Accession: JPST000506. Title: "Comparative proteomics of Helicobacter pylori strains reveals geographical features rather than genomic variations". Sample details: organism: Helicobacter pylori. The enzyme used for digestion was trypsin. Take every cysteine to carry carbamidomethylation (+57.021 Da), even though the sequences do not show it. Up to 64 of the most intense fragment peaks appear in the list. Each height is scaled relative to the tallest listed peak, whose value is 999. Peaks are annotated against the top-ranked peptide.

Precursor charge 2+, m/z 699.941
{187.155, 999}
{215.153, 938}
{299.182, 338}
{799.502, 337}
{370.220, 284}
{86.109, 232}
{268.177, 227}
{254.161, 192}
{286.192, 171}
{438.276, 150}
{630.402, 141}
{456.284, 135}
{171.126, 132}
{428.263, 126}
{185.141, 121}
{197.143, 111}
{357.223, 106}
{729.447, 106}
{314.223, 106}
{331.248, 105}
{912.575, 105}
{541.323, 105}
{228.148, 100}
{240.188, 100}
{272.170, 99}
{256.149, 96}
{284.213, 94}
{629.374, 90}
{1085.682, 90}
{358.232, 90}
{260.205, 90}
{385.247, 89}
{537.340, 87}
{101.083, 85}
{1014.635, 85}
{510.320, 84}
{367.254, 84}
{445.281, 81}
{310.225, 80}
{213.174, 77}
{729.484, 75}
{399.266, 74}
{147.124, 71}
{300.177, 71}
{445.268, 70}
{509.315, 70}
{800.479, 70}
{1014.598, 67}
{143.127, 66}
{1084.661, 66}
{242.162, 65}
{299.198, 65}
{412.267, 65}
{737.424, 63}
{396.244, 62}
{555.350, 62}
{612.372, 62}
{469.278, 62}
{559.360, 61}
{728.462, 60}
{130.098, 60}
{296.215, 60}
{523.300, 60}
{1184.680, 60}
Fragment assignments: 260.205 -> y2, 331.248 -> y3, 559.360 -> y5, 630.402 -> y6, 729.447 -> y7, 800.479 -> y8, 1014.635 -> y10, 1085.682 -> y11, 1184.680 -> y12, 314.223 -> b3, 385.247 -> b4, 428.263 -> y4-H2O, 367.254 -> b4-H2O
Call: TLVATLAVALN(deam)ALK
Chance of being right: 0.35
Also possible: TLVATLAVALNALK isolated at M+1 - 0.25
The 1 Da shift has two readings: isotope or deamidation.
Observed mass: 1397.867 Da